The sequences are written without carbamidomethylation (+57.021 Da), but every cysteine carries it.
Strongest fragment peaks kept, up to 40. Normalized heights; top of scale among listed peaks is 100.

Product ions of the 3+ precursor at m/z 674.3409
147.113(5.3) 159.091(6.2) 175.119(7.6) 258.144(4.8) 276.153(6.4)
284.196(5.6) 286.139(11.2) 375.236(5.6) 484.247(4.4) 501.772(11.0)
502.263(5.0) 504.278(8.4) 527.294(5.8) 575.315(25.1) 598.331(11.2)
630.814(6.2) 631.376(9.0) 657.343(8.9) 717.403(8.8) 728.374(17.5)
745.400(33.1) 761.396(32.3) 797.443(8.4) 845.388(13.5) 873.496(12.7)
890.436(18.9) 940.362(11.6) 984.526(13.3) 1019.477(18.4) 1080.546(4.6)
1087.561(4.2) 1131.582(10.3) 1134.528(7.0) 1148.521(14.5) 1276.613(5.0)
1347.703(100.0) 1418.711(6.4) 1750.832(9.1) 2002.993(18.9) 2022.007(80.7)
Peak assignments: 159.091 imm(W) | 175.119 y1 | 258.144 internal KE | 375.236 y3 | 501.772 b8^2 | 504.278 y4 | 527.294 b4 | 575.315 y5 | 598.331 b5 | 630.814 b10^2 | 717.403 a6 | 728.374 b6-NH3 | 745.400 b6 | 761.396 y6 | 873.496 b7 | 890.436 y7 | 984.526 b8-H2O | 1019.477 y8 | 1131.582 b9 | 1148.521 y9 | 1276.613 y10
Top hit: IRQEAFKEEEWAETVR (almost certain, 99%)
PTMs: none
Calculated monoisotopic mass: 2020.0014 Da
Precursor error: -0.3 ppm
Precursor neutral mass: 2020.001 Da

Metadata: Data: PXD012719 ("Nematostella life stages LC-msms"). Sample: Nematostella vectensis. Peptides were produced with trypsin as the protease. Which instrument? Q Exactive. Fragment peaks have been charge-reduced to 1+ wherever their charge could be determined.